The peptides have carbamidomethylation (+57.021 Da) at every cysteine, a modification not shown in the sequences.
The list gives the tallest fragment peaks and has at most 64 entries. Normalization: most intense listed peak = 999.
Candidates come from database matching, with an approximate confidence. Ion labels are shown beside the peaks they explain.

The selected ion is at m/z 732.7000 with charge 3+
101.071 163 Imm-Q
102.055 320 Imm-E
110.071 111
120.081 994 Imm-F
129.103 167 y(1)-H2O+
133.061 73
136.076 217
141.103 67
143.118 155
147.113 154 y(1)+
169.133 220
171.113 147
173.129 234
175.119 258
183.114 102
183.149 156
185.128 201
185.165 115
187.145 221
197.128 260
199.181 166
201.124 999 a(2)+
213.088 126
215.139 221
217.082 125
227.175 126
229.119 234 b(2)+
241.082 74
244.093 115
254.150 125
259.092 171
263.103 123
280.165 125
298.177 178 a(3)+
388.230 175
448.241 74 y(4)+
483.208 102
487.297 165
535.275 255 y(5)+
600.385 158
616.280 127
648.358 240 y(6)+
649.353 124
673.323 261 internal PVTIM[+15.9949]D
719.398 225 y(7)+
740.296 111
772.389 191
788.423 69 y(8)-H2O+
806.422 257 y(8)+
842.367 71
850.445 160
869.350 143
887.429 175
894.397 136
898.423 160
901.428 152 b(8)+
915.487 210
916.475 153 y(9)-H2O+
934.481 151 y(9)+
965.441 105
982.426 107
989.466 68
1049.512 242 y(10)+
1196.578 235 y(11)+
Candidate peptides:
1. DIPVTIM[+15.9949]DVFDQSALSTEAK (confidence 99%)
Mods: oxidation on M7
Molecular formula: C95H154N22O35S
Error: +5.2 ppm
Share of listed intensity explained: 46%
Bond coverage: 11 of 19
Protein: Maspardin (SPG21, Q9NZD8)
Position in protein: 216-235
Observed mass: 2195.078 Da

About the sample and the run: Sample species: Homo sapiens. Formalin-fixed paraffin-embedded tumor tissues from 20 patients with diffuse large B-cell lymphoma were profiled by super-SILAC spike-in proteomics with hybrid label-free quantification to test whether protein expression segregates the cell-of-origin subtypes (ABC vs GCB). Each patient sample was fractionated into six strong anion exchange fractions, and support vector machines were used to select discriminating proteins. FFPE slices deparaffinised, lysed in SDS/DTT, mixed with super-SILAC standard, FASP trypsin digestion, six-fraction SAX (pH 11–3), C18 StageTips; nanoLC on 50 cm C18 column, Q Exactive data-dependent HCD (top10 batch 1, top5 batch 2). The sample: material: formalin-fixed paraffin-embedded tumor tissue; clinical group: diffuse large B-cell lymphoma; mixed: patient tumor and super-SILAC cell line standard; extract: tryptic peptides, strong anion exchange fractionation. The proteins were cleaved with trypsin. How were the ions fragmented? By HCD.